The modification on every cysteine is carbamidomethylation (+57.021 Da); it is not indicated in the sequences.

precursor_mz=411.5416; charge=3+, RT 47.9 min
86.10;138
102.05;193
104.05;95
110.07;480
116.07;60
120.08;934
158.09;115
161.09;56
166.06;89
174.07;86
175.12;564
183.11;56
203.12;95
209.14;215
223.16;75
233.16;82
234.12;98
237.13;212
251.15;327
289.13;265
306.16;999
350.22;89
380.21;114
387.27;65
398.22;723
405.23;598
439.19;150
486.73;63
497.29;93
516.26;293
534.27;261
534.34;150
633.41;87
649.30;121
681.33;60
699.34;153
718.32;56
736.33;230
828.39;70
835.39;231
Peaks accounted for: 86.10 = imm(L/I); 102.05 = imm(E); 104.05 = imm(M); 110.07 = imm(H); 120.08 = imm(F); 158.09 = y(1)-NH3; 175.12 = y(1); 203.12 = y(3) 2+; 209.14 = HV-CO internal; 223.16 = LH-CO internal; 233.16 = a(2); 237.13 = HV internal; 251.15 = LH internal; 289.13 = y(2)-NH3; 306.16 = y(2); 350.22 = LHV internal; 380.21 = b(3)-H2O; 398.22 = b(3); 405.23 = y(3); 439.19 = HVSD internal; 486.73 = y(8) 2+; 497.29 = b(4); 516.26 = y(4)-H2O; 534.27 = y(4); 649.30 = y(5); 681.33 = b(6)-H2O; 699.34 = b(6); 718.32 = y(6)-H2O; 736.33 = y(6); 828.39 = b(7); 835.39 = y(7)
Candidate: FLHVSDEVMR
Confidence: 99%
Mods: none | Molecular formula: C54H85N15O16S | Theoretical neutral mass: 1231.6019 Da | Precursor error: +0.8 ppm | Bonds covered: 8 of 9 | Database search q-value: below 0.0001 | Protein's organism: Toxoplasma gondii | Precursor neutral mass: 1231.603 Da

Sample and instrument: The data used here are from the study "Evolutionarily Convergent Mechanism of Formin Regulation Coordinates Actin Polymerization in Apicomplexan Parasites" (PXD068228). The material is from Toxoplasma gondii ME49. Conditions of this sample: strain: ME49; extract: in-gel tryptic digest. The peptides come from proteins digested with trypsin. Instrument | Orbitrap Eclipse.